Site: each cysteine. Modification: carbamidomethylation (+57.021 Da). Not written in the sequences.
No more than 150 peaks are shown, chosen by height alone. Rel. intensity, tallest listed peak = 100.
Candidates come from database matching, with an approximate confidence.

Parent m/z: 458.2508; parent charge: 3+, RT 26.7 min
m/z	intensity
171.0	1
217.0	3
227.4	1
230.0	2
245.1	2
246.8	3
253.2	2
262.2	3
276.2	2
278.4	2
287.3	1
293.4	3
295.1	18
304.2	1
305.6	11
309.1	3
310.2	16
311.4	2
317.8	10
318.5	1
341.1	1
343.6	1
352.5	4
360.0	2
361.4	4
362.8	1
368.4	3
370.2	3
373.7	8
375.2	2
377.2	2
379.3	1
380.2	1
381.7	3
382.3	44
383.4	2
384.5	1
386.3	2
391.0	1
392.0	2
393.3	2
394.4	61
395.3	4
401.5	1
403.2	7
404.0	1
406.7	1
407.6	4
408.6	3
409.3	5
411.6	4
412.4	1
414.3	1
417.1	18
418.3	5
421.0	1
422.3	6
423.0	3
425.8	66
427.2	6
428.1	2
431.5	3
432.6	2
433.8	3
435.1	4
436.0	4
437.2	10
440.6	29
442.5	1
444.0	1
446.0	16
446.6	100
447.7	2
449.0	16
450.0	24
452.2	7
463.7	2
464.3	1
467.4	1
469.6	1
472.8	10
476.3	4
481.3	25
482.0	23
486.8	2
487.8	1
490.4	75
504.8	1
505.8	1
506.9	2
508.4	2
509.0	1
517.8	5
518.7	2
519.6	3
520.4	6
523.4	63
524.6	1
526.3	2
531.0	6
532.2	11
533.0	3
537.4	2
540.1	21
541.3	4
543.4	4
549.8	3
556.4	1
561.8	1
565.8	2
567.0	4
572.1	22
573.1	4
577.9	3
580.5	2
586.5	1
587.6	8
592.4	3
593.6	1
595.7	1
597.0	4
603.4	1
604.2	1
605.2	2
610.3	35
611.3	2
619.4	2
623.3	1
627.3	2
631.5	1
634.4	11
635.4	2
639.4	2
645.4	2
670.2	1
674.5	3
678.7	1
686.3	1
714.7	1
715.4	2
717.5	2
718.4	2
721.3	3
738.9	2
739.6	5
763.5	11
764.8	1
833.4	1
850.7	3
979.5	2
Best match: FR(+6.02)PLNESEVNR(+6.02)
ID confidence: 0.99
Molecular formula: C46[13C]12H93N19O19
Calculated monoisotopic mass: 1371.7298 Da
Error: +0.6 ppm
Share of listed intensity explained: 48%
Protein match: Kinesin-1 heavy chain (Kif5b, Q61768)
Position in protein: 15-25
Protein's organism: Mus musculus
Neutral mass: 1371.731 Da
Order taken from the database: F1-R2, P3-L4, N10-R11
Peak annotations:
mz,ion
295.1,y2
305.6,y5++
310.2,b2
317.8,b5++
370.2,y6++
382.3,b6++
394.4,y3
395.3,y3 iso1
425.8,b7++
427.2,y7++
481.3,b8-H2O++
490.4,b8++
520.4,b4
523.4,y4
532.2,y9++
540.1,b9++
610.3,y5
611.3,y5 iso1
634.4,b5
635.4,b5 iso1
763.5,b6
979.5,b8

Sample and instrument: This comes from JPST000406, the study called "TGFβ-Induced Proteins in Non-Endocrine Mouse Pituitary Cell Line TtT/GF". The material is from Mus musculus. Recorded for this sample: strain: TtT/GF; material: cultured cells; silac mix: vehicle (light) and TGFβ (heavy); fraction: fraction 10. Proteolysis was carried out with trypsin. The mass spectrometer used for acquisition was LTQ Orbitrap. Fragment masses are of low resolution, good to about 0.5 m/z.